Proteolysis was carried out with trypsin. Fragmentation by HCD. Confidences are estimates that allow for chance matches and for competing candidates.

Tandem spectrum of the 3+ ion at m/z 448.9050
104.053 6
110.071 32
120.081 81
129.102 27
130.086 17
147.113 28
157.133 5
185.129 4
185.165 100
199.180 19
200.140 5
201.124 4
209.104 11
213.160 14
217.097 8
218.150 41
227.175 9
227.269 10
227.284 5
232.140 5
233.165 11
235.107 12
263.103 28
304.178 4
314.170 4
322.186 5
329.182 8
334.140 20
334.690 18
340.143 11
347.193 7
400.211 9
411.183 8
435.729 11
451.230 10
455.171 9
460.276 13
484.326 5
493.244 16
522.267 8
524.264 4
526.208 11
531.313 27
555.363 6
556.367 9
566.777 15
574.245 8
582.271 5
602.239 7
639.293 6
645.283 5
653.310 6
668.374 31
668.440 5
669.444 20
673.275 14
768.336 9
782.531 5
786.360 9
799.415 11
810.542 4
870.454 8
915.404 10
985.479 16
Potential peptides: {"VIFDAMHALEAK": "very high"}
Modified residues: none
Molecular formula: C61H97N15O17S
Calculated mass: 1343.6908 Da
Precursor error: +1.8 ppm
Intensity explained: 75%
Observed mass: 1343.693 Da
Order not fixed by the main ion series: V1-I2
Marked peaks: a2+ at 185.165 | imm. F at 120.081 | y2+ at 218.150 | imm. H at 110.071 | y6+ at 668.374 | y1+ at 147.113 | int. FD at 263.103 | y1-H2O+ at 129.102 | y5+ at 531.313 | int. FDA at 334.140 | y6++ at 334.690 | y1-NH3+ at 130.086 | y9+ at 985.479 | y9++ at 493.244 | y10++ at 566.777 | b2+ at 213.160 | y4+ at 460.276 | int. FD-CO at 235.107 | int. AMH at 340.143 | int. HA at 209.104 | y8++ at 435.729 | y7+ at 799.415 | int. HALE at 451.230 | int. DAMH at 455.171 | y7++ at 400.211 | y3-H2O+ at 329.182 | y8+ at 870.454 | int. AMHA at 411.183 | y3+ at 347.193 | imm. M at 104.053 | int. AL-CO at 157.133 | y2-H2O+ at 200.140 | int. HAL at 322.186 | int. AL at 185.129 | y2-NH3+ at 201.124 | int. ALE at 314.170